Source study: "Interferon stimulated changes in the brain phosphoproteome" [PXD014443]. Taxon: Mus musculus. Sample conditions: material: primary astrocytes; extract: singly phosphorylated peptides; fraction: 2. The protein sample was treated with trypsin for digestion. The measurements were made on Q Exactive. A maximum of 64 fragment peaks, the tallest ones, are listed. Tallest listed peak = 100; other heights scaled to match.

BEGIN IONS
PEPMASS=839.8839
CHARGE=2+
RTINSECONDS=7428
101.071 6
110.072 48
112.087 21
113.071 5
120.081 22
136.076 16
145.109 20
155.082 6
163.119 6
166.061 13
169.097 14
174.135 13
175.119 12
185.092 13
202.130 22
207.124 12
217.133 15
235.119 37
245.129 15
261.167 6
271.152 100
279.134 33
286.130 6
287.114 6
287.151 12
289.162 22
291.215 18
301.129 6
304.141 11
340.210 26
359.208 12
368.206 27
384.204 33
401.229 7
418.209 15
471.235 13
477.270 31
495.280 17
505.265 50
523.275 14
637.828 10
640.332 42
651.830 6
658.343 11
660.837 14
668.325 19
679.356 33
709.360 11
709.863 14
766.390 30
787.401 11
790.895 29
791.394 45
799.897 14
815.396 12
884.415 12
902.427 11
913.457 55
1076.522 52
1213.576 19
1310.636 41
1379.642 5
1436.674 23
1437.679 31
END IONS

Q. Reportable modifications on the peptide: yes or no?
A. Yes. To report: an iTRAQ 4-plex tag on the N-terminus and phosphorylation on S2.

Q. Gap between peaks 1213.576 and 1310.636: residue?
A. The gap comes to 97.060. The residue that fits is proline (P), residue mass 97.053.

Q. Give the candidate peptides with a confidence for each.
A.
1) (+144.10)-GS(+79.97)PHYFSPFRPY (99%)

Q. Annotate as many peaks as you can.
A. [(279.13, "y2+"), (679.36, "y5+"), (766.39, "y6+"), (913.46, "y7+"), (1076.52, "y8+"), (1213.58, "y9+"), (1310.64, "y10+"), (202.13, "b1+"), (418.21, "y3-NH3+"), (1379.64, "y11-H3PO4+"), (271.15, "b2-H3PO4+"), (368.21, "b3-H3PO4+"), (505.27, "b4-H3PO4+"), (668.33, "b5-H3PO4+"), (815.40, "b6-H3PO4+"), (902.43, "b7-H3PO4+"), (651.83, "b10-H3PO4++"), (174.14, "a1+"), (790.90, "p-H3PO4++"), (185.09, "internal SP"), (207.12, "internal PH-CO"), (217.13, "internal PF-CO"), (235.12, "internal PH"), (245.13, "internal PF"), (301.13, "internal HY"), (401.23, "internal PFR"), (110.07, "imm(H)"), (112.09, "imm(R-NH3)"), (120.08, "imm(F)"), (136.08, "imm(Y)"), (145.11, "whole tag"), (791.39, "p-H3PO4++ iso1")]

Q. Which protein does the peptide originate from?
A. Serine/arginine-rich splicing factor 9 (Srsf9, Q9D0B0), residues 211 to 222.

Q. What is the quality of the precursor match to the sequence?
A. Expected m/z 839.8804; deviation +4.1 ppm.

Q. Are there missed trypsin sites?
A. No.